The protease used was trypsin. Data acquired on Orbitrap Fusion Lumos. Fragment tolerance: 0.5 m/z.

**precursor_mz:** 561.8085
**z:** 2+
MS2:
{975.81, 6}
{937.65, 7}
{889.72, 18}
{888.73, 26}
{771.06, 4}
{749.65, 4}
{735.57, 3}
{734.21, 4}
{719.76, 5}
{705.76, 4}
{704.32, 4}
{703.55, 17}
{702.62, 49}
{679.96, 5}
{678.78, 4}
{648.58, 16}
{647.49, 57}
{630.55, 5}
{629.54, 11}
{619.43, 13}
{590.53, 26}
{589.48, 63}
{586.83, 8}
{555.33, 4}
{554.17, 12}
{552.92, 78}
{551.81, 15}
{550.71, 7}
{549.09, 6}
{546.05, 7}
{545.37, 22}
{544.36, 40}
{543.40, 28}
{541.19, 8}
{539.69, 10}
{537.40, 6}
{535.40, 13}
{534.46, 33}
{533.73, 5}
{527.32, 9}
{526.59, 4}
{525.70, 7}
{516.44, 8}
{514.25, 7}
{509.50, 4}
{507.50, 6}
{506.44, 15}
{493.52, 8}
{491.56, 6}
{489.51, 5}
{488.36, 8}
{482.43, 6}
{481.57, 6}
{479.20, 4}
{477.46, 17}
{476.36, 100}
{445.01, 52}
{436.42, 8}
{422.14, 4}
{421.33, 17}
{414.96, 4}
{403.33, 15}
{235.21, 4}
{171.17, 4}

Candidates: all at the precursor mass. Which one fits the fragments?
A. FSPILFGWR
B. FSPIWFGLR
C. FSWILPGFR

FSWILPGFR, listed as C. For the b and y ions, the match counts are 7 for A, 6 for B and 11 for C.

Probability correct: 99%
Peaks accounted for:
y4+ 476.36
parent-H2O++ 552.92
y5+ 589.48
b5+ 647.49
y7++ 445.01
y6+ 702.62
b4+ 534.46
y7+ 888.73
y5+ iso1 590.53
y7+ iso1 889.72
b3+ 421.33
y4+ iso1 477.46
y6+ iso1 703.55
b5+ iso1 648.58
a4+ 506.44
b3-H2O+ 403.33
b4+ iso1 535.40
b5-H2O+ 629.54
y8++ 488.36
b4-H2O+ 516.44
y8+ 975.81
b5-H2O+ iso1 630.55
b3+ iso1 422.14
b2+ 235.21